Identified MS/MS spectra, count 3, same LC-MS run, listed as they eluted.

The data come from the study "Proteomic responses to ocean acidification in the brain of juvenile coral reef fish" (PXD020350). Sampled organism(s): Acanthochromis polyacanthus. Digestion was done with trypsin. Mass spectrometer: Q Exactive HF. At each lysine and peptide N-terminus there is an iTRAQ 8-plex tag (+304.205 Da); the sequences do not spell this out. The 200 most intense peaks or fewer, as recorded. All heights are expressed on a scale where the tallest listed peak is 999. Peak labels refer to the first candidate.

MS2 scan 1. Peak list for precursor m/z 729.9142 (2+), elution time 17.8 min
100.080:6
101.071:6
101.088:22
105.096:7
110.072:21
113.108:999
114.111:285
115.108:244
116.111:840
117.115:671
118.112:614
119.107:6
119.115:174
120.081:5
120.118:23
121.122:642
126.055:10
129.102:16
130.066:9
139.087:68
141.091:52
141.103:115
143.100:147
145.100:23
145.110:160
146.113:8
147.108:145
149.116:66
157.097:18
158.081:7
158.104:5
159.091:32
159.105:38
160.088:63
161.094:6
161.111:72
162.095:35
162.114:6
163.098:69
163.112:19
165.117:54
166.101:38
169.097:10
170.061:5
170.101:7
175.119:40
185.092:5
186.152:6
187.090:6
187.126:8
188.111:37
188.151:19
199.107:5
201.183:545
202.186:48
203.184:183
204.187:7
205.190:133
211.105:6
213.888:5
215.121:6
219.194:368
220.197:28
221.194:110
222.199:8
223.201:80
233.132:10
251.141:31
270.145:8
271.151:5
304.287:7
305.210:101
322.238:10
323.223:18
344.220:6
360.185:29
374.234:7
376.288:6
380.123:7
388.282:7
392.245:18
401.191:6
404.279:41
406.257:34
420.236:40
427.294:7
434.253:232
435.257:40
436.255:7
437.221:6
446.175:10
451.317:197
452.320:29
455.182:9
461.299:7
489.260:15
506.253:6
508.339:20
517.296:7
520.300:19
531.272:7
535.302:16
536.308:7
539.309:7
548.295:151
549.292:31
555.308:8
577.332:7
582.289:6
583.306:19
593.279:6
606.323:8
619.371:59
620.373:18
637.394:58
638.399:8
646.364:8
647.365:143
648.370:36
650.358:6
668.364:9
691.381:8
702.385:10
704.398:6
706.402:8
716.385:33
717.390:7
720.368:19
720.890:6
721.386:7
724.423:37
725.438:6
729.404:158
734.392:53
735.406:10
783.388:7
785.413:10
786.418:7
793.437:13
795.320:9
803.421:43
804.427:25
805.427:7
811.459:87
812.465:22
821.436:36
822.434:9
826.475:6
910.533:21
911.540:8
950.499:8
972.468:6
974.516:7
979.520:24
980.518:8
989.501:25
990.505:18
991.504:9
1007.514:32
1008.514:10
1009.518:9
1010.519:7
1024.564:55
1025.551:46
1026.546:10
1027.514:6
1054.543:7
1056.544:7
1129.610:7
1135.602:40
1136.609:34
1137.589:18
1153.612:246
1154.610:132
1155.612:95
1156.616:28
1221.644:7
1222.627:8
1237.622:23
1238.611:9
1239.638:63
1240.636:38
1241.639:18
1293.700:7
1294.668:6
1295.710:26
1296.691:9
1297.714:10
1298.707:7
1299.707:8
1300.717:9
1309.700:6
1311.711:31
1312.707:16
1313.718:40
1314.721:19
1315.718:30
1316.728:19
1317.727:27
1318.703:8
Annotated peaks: 451.32 is y1, 637.39 is y2, 724.42 is y3, 811.46 is y4, 910.53 is y5, 1024.56 is y6, 434.25 is b1, 548.30 is b2, 647.37 is b3, 734.39 is b4, 821.44 is b5, 1007.51 is b6, 706.40 is y3-18, 793.44 is y4-18, 531.27 is b2-17, 716.39 is b4-18, 803.42 is b5-18, 989.50 is b6-18, 406.26 is a1, 520.30 is a2, 619.37 is a3, 720.89 is precursor-17^2, 159.09 is imm W, 305.21 is intact tag, 113.11 is tag reporter, 114.11 is tag reporter, 115.11 is tag reporter, 116.11 is tag reporter, 117.12 is tag reporter, 118.11 is tag reporter, 119.11 is tag reporter, 119.12 is tag reporter, 120.12 is tag reporter, 121.12 is tag reporter, 435.26 is b1 13C, 452.32 is y1 13C, 620.37 is a3 13C, 638.40 is y2 13C, 648.37 is b3 13C, 717.39 is b4-18 13C, 721.39 is precursor-17^2 13C, 804.43 is b5-18 13C, 805.43 is b5-18 13C2, 812.47 is y4 13C, 822.43 is b5 13C, 911.54 is y5 13C, 990.51 is b6-18 13C, 991.50 is b6-18 13C2, 1008.51 is b6 13C, 1009.52 is b6 13C2, 1010.52 is b6 13C3
Peptide call: ENVSSWK as its M+1 isotope
Confidence in the match: confident
Not ruled out: none found
Share of listed intensity explained: 56%
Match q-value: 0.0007
Precursor neutral mass: 1457.814 Da (M+1 peak)

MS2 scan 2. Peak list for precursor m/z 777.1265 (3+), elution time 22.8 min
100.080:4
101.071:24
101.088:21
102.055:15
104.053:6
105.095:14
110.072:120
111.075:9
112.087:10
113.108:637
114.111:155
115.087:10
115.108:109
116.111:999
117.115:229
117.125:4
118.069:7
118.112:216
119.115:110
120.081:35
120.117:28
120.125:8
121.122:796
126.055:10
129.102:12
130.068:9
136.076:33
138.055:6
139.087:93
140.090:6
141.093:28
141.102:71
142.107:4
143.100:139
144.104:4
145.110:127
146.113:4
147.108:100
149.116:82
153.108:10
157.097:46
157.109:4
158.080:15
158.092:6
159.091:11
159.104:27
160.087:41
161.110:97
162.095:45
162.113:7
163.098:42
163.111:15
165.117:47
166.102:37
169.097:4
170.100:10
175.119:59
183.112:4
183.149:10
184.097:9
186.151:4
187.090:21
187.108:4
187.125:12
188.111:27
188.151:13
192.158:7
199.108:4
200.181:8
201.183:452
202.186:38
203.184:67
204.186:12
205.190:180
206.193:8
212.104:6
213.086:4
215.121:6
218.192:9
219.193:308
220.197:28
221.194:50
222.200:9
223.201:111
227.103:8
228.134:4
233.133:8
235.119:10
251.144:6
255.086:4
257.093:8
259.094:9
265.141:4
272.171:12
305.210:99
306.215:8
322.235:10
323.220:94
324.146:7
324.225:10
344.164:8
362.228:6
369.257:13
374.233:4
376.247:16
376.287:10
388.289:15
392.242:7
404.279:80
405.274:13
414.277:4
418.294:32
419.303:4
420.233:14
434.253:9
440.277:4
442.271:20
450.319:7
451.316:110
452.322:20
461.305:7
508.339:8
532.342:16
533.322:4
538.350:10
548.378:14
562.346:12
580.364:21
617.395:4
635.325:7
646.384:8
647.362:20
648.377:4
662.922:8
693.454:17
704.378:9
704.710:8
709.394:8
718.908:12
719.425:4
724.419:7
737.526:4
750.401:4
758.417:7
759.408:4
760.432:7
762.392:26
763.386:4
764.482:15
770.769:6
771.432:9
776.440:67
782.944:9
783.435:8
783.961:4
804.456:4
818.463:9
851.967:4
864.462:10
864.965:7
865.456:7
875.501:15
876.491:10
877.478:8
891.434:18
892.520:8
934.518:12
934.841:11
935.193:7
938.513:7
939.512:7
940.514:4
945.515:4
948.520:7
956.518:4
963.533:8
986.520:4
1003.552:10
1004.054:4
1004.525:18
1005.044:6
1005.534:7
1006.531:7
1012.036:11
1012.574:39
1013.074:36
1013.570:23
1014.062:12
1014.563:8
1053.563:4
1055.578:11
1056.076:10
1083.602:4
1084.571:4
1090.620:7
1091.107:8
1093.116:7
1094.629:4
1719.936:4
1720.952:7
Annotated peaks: 451.32 is y1, 580.36 is y2, 693.45 is y3, 764.48 is y4, 662.92 is y6^2, 404.28 is b1, 532.34 is b2, 647.36 is b3, 762.39 is b4, 891.43 is b5, 1004.53 is b6, 718.91 is b7^2, 782.94 is b8^2, 818.46 is b9^2, 939.51 is b11^2, 562.35 is y2-18, 374.23 is y4-17^2, 875.50 is y5-17, 986.52 is b6-18, 376.29 is a1, 101.07 is imm Q, 102.06 is imm E, 305.21 is intact tag, 113.11 is tag reporter, 114.11 is tag reporter, 115.11 is tag reporter, 116.11 is tag reporter, 117.12 is tag reporter, 118.11 is tag reporter, 119.12 is tag reporter, 120.12 is tag reporter, 121.12 is tag reporter, 306.22 is intact tag 13C, 452.32 is y1 13C, 1005.53 is b6 13C, 1006.53 is b6 13C2
Peptide call: VQDDEIKQALEK as its M+1 isotope
Confidence in the match: fairly confident
Not ruled out: none found
Share of listed intensity explained: 50%
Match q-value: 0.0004
Precursor neutral mass: 2328.358 Da (M+1 peak)

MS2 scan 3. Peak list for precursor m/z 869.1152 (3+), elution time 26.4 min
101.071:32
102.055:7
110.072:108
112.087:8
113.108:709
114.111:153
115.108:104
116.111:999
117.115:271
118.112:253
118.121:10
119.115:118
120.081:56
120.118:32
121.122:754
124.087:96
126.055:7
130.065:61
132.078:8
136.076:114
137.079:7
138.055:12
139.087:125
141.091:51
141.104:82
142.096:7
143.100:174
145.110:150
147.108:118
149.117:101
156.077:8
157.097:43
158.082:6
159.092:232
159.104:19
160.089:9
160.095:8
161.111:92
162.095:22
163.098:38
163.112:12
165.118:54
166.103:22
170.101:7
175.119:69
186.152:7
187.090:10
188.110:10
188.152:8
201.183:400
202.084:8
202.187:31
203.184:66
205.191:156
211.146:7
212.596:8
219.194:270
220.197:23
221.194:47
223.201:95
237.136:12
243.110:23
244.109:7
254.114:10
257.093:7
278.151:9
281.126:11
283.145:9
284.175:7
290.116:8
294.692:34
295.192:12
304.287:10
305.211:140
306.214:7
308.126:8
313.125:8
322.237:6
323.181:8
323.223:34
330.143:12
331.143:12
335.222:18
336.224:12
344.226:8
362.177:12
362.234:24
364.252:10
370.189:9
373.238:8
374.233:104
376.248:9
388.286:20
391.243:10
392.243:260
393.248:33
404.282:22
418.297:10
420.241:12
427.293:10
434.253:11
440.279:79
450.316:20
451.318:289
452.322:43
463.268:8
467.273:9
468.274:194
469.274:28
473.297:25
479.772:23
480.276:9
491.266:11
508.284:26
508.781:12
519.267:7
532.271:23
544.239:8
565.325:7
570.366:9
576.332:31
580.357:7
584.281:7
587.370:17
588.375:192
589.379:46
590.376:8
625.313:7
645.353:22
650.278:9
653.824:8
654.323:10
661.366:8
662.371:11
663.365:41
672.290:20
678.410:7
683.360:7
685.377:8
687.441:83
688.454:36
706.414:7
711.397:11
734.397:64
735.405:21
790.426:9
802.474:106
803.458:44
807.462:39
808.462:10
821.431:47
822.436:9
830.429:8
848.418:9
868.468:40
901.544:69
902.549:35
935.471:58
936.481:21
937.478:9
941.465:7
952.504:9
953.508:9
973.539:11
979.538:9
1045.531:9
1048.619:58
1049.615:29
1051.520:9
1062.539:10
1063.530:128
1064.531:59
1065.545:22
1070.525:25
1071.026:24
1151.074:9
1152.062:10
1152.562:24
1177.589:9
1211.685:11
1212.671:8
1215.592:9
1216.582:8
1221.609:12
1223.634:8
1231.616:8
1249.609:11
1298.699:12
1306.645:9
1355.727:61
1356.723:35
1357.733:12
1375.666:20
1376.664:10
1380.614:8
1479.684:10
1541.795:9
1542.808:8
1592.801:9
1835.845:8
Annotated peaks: 451.32 is y1, 588.38 is y2, 294.69 is y2^2, 687.44 is y3, 344.23 is y3^2, 802.47 is y4, 901.54 is y5, 1048.62 is y6, 1211.69 is y7, 1298.70 is y8, 1355.73 is y9, 1541.80 is y10, 392.24 is b1, 576.33 is b3, 663.37 is b4, 734.40 is b5, 821.43 is b6, 935.47 is b7, 1063.53 is b8, 1249.61 is b9, 1306.65 is b10, 570.37 is y2-18, 645.35 is b4-18, 1045.53 is b8-18, 1231.62 is b9-18, 1375.67 is b11-18, 364.25 is a1, 1221.61 is a9, 308.13 is int(GSY), 330.14 is int(SNQ), 544.24 is int(PSSASN), 101.07 is imm Q, 110.07 is imm H, 136.08 is imm Y, 159.09 is imm W, 305.21 is intact tag, 113.11 is tag reporter, 114.11 is tag reporter, 115.11 is tag reporter, 116.11 is tag reporter, 117.12 is tag reporter, 118.11 is tag reporter, 118.12 is tag reporter, 119.12 is tag reporter, 120.12 is tag reporter, 121.12 is tag reporter, 137.08 is imm Y 13C, 160.10 is imm W 13C, 295.19 is y2^2 13C, 306.21 is intact tag 13C, 393.25 is b1 13C, 452.32 is y1 13C, 589.38 is y2 13C, 735.41 is b5 13C, 822.44 is b6 13C, 902.55 is y5 13C, 936.48 is b7 13C, 937.48 is b7 13C2, 1049.62 is y6 13C, 1064.53 is b8 13C, 1356.72 is y9 13C, 1357.73 is y9 13C2, 1376.66 is b11-18 13C, 1542.81 is y10 13C
Peptide call: SPSSASNQWGSYFVDVHK as its M+1 isotope
Confidence in the match: confident
Not ruled out: none found
Share of listed intensity explained: 60%
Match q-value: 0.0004
Precursor neutral mass: 2604.324 Da (M+1 peak)